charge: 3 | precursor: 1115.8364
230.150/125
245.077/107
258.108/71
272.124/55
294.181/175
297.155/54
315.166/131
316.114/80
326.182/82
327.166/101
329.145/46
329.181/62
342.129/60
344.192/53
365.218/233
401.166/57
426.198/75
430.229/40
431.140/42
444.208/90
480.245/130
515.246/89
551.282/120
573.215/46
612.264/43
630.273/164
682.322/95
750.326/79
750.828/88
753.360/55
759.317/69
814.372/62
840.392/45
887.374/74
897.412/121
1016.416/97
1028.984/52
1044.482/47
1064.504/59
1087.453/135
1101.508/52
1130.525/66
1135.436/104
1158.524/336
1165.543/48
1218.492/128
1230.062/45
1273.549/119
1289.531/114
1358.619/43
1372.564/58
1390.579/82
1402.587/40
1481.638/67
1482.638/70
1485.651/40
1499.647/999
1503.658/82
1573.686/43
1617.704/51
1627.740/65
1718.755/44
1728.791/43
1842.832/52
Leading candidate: AKDEADEQEAMATLNTKPEDGGFGSAMADAFK
Confidence: 0.99
Precursor error: +1.8 ppm
Share of listed intensity explained: 93%
Backbone bonds with an ion: 29 of 31
Order not shown by the fragments: A1-K2, F31-K32
Labelled peaks:
m/z 294.181: y2
m/z 365.218: y3
m/z 480.245: y4
m/z 551.282: y5
m/z 682.322: y6
m/z 753.360: y7
m/z 840.392: y8
m/z 897.412: y9
m/z 1044.482: y10
m/z 1101.508: y11
m/z 1158.524: y12
m/z 1273.549: y13
m/z 1402.587: y14
m/z 1499.647: y15
m/z 750.326: y15 2+
m/z 1627.740: y16
m/z 814.372: y16 2+
m/z 1728.791: y17
m/z 1842.832: y18
m/z 1028.984: y20 2+
m/z 1064.504: y21 2+
m/z 1165.543: y23 2+
m/z 1230.062: y24 2+
m/z 1358.619: y26 2+
m/z 1573.686: y30 2+
m/z 315.166: b3
m/z 444.208: b4
m/z 515.246: b5
m/z 630.273: b6
m/z 759.317: b7
m/z 887.374: b8
m/z 1016.416: b9
m/z 1087.453: b10
m/z 1218.492: b11
m/z 1289.531: b12
m/z 1390.579: b13
m/z 1503.658: b14
m/z 1617.704: b15
m/z 1718.755: b16
m/z 1481.638: y15-H2O
m/z 297.155: b3-H2O
m/z 426.198: b4-H2O
m/z 612.264: b6-H2O
m/z 1372.564: b13-H2O
m/z 1485.651: b14-H2O
m/z 230.150: int. TK
m/z 245.077: int. DE
m/z 258.108: int. EQ
m/z 316.114: int. DEA
m/z 326.182: int. NTK-H2O
m/z 329.145: int. QEA
m/z 329.181: int. TLN
m/z 342.129: int. PED
m/z 344.192: int. NTK
m/z 430.229: int. TLNT
m/z 431.140: int. DEAD
m/z 750.828: y15 2+ M+1
m/z 1482.638: y15-H2O M+1

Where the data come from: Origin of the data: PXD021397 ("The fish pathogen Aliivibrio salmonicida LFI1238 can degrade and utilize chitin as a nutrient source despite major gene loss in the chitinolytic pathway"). The origin of the sample is Aliivibrio salmonicida LFI1238. Recorded for this sample: strain: LFI1238; medium: minimal medium with 1% beta-chitin as sole carbon source; time: mid-exponential phase. Protease used: trypsin. The instrument was Q Exactive, and the fragmentation method was HCD.